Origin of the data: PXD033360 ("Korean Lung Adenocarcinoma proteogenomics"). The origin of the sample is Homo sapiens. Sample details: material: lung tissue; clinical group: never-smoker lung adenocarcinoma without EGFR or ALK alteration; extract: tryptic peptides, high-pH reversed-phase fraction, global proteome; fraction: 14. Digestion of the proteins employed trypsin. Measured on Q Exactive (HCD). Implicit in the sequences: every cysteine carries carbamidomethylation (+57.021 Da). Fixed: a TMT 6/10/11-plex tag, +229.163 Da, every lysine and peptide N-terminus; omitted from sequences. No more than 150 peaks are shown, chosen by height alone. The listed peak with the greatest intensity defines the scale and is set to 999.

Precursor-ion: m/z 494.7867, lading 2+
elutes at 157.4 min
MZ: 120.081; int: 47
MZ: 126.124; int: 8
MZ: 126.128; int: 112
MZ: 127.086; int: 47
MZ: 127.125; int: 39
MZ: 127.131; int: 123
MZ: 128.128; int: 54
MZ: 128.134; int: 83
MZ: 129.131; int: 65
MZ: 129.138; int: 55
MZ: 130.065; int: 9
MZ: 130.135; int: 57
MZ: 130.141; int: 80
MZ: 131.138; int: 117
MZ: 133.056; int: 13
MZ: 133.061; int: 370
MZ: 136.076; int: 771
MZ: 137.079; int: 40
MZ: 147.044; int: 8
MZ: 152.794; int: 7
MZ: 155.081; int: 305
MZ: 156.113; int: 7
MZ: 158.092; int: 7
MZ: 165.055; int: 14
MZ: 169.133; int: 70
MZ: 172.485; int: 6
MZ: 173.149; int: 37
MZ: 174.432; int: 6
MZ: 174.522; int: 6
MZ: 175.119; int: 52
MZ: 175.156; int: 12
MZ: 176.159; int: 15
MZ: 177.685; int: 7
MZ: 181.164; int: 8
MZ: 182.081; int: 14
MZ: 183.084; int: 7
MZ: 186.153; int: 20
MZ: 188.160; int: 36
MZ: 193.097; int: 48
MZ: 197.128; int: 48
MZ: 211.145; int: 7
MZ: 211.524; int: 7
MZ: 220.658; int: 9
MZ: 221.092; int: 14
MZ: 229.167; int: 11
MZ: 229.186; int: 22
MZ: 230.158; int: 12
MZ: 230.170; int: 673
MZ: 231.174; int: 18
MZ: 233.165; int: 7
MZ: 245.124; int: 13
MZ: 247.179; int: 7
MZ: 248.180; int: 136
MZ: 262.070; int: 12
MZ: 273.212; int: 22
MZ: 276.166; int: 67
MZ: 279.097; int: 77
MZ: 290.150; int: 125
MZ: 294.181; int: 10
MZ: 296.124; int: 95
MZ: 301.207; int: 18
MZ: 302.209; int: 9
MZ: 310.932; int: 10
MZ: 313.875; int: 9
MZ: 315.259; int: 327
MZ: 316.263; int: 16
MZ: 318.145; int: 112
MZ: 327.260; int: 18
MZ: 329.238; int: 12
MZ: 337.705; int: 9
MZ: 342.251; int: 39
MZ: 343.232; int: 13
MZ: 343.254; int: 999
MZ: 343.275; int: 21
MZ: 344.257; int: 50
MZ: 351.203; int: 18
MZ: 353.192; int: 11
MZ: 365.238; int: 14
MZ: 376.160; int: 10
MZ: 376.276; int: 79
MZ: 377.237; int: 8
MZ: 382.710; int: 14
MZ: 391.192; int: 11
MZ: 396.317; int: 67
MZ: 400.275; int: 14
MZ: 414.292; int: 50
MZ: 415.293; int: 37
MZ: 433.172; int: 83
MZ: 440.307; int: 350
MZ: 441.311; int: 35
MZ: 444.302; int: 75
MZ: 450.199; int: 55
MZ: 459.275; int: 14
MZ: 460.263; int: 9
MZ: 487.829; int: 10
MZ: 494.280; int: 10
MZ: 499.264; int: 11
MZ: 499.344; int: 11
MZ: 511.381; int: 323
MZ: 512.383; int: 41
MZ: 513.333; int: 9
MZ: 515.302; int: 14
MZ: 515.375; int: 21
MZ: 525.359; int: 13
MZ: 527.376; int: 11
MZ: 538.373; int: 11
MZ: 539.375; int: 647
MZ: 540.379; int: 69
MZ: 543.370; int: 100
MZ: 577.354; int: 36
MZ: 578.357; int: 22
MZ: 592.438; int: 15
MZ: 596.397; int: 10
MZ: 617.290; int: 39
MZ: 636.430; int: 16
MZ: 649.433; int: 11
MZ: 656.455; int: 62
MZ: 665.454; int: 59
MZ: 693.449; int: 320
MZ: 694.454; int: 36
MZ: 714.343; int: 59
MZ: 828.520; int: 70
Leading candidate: LPVPGYN [0.95]
Calculated mass: 987.5592 Da
Mass error: -0.4 ppm
Intensity explained: 78%
Bond coverage: 6 of 6
Observed mass: 987.559 Da
Order not shown by the fragments: none
Explained peaks: tag reporter (126.124) | tag reporter (126.128) | internal PG-CO (127.086) | tag reporter (127.125) | tag reporter (127.131) | tag reporter (128.128) | tag reporter (128.134) | tag reporter (129.131) | tag reporter (129.138) | tag reporter (130.135) | tag reporter (130.141) | tag reporter (131.138) | y1 (133.061) | imm(Y) (136.076) | imm(Y) M+1 (137.079) | internal PG (155.081) | internal PV-CO (169.133) | internal GY-CO (193.097) | internal PV (197.128) | internal GY (221.092) | tag ion (230.170) | tag ion M+1 (231.174) | y2-NH3 (279.097) | internal PVP (294.181) | y2 (296.124) | a1 (315.259) | a1 M+1 (316.263) | internal PGY (318.145) | b1 (343.254) | b1 M+1 (344.257) | internal PVPG (351.203) | y4-NH3 (433.172) | b2 (440.307) | b2 M+1 (441.311) | y4 (450.199) | a3 (511.381) | a3 M+1 (512.383) | b3 (539.375) | b3 M+1 (540.379) | b4 (636.430) | a5 (665.454) | b5 (693.449) | b5 M+1 (694.454)